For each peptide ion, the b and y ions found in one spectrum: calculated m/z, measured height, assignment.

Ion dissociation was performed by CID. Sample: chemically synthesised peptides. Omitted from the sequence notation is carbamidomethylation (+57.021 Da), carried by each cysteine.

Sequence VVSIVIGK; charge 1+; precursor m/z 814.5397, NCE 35
286.176 [85] b3+ / 317.218 [747] y3+ / 399.260 [972] b4+ / 416.287 [591] y4+
498.329 [1000] b5+ / 529.371 [183] y5+ / 611.413 [352] b6+ / 616.403 [605] y6+
668.434 [296] b7+ / 715.471 [56] y7+

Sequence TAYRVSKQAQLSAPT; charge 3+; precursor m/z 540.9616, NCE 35
217.118 [181] y2+ / 288.155 [24] y3+ / 467.759 [24] b8++ / 488.271 [12] y5+
492.257 [24] b4+ / 503.277 [24] b9++ / 567.307 [48] b10++ / 591.325 [24] b5+
616.330 [12] y6+ / 623.849 [60] b11++ / 667.365 [181] b12++ / 678.357 [48] b6+
702.883 [1000] b13++ / 724.896 [96] y13++ / 760.415 [24] y14++ / 806.452 [24] b7+

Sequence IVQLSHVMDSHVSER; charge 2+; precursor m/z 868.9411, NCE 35
304.162 [10] y2+ / 341.218 [150] b3+ / 391.194 [130] y3+ / 454.302 [70] b4+
490.262 [60] y4+ / 530.248 [20] y9++ / 541.334 [60] b5+ / 598.777 [120] y10++
624.314 [20] b11++ / 627.321 [130] y5+ / 642.294 [100] y11++ / 673.848 [20] b12++
678.393 [210] b6+ / 698.836 [170] y12++ / 714.353 [1000] y6+ / 717.364 [30] b13++
762.865 [240] y13++ / 777.462 [560] b7+ / 781.885 [10] b14++ / 812.399 [140] y14++
829.380 [410] y7+ / 908.502 [190] b8+ / 960.420 [860] y8+ / 1023.529 [660] b9+
1059.489 [470] y9+ / 1110.561 [20] b10+ / 1196.548 [490] y10+ / 1247.620 [110] b11+
1283.580 [520] y11+ / 1346.688 [140] b12+ / 1396.664 [100] y12+ / 1524.722 [10] y13+
1562.763 [100] b14+

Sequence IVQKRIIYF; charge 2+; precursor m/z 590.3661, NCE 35
213.160 [134] b2+ / 235.160 [10] b4++ / 313.211 [52] b5++ / 329.150 [464] y2+
341.218 [72] b3+ / 356.213 [72] y5++ / 369.753 [52] b6++ / 420.261 [21] y6++
426.295 [196] b7++ / 442.234 [82] y3+ / 469.313 [52] b4+ / 484.290 [433] y7++
507.827 [752] b8++ / 533.824 [732] y8++ / 555.318 [82] y4+ / 625.414 [113] b5+
711.419 [278] y5+ / 738.498 [278] b6+ / 839.514 [320] y6+ / 851.583 [1000] b7+
967.572 [505] y7+ / 1014.646 [72] b8+ / 1066.641 [31] y8+

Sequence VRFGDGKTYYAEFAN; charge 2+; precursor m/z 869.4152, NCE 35
256.177 [10] b2+ / 351.166 [30] y3+ / 403.245 [30] b3+ / 460.267 [10] b4+
480.209 [20] y4+ / 512.764 [20] b9++ / 551.246 [30] y5+ / 553.761 [20] y9++
575.294 [480] b5+ / 582.272 [70] y10++ / 594.296 [50] b10++ / 629.814 [80] b11++
632.315 [120] b6+ / 639.786 [20] y11++ / 668.296 [30] y12++ / 694.336 [140] b12++
714.309 [70] y6+ / 760.410 [220] b7+ / 767.870 [470] b13++ / 803.388 [1000] b14++
819.881 [20] y14++ / 861.458 [290] b8+ / 877.373 [10] y7+ / 978.420 [50] y8+
1024.521 [200] b9+ / 1163.537 [300] y10+ / 1187.584 [220] b10+ / 1258.621 [180] b11+
1387.664 [150] b12+ / 1482.654 [30] y13+ / 1534.733 [10] b13+

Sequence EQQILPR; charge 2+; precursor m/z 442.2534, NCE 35
175.119 [60] y1+ / 258.108 [50] b2+ / 272.172 [780] y2+ / 313.703 [60] y5++
377.732 [50] y6++ / 385.256 [1000] y3+ / 386.167 [210] b3+ / 498.340 [130] y4+
499.251 [70] b4+ / 612.335 [50] b5+ / 626.398 [130] y5+ / 709.388 [20] b6+
754.457 [80] y6+

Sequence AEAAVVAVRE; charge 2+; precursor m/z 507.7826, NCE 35
148.060 [30] y1+ / 201.087 [50] b2+ / 272.124 [30] b3+ / 304.162 [80] y2+
343.161 [90] b4+ / 403.230 [1000] y3+ / 407.743 [20] y8++ / 434.256 [280] b9++
442.230 [210] b5+ / 472.264 [50] y9++ / 474.267 [170] y4+ / 541.298 [110] b6+
573.336 [270] y5+ / 612.335 [140] b7+ / 672.404 [110] y6+ / 711.404 [70] b8+
743.441 [40] y7+ / 814.478 [80] y8+ / 867.505 [120] b9+

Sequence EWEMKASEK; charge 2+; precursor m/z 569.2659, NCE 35
434.225 [400] y4+ / 504.745 [1000] y8++ / 562.320 [400] y5+ / 693.360 [800] y6+
822.403 [800] y7+

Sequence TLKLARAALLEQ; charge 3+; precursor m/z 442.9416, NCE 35
147.076 [110] y1+ / 215.139 [20] b2+ / 276.119 [30] y2+ / 389.203 [10] y3+
413.269 [20] b8++ / 469.811 [80] b9++ / 526.353 [350] b10++ / 527.355 [310] b5+
556.843 [20] y10++ / 590.874 [1000] b11++